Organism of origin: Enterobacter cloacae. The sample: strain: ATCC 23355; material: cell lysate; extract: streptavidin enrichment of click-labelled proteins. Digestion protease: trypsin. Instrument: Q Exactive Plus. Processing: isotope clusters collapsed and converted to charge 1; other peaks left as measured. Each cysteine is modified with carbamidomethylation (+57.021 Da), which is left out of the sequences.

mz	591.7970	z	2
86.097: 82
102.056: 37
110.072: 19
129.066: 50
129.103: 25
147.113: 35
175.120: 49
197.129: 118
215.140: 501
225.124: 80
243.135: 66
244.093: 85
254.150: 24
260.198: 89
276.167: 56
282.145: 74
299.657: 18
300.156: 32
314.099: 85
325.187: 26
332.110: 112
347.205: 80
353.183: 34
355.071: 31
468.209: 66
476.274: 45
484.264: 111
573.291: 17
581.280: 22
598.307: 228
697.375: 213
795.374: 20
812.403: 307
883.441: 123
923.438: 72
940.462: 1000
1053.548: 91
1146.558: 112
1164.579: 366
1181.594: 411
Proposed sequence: EIGADVNHATR
Posterior probability: 99%
Alternative assignments: none
Mods: none
Formula: C48H79N17O18
Monoisotopic mass: 1181.5789 Da
Bonds covered: 10 of 10
Protein: Glycine--tRNA ligase beta subunit (glyS, A0AB37VI91)
Protein positions: 378-388
Protein's organism: Enterobacter cloacae
Observed mass: 1181.579 Da
Order not shown by the fragments: none
Ion assignments: 86.10 is imm(L/I) | 102.06 is a1 | 110.07 is imm(H) | 129.07 is int GA | 175.12 is y1 | 215.14 is a2 | 225.12 is b2-H2O | 243.14 is b2 | 244.09 is int GAD | 276.17 is y2 | 282.15 is b3-H2O | 299.66 is y5++ | 300.16 is b3 | 347.21 is y3 | 353.18 is b4-H2O | 468.21 is b5-H2O | 484.26 is y4 | 581.28 is y5-NH3 | 598.31 is y5 | 697.38 is y6 | 795.37 is y7-NH3 | 812.40 is y7 | 883.44 is y8 | 923.44 is y9-NH3 | 940.46 is y9 | 1053.55 is y10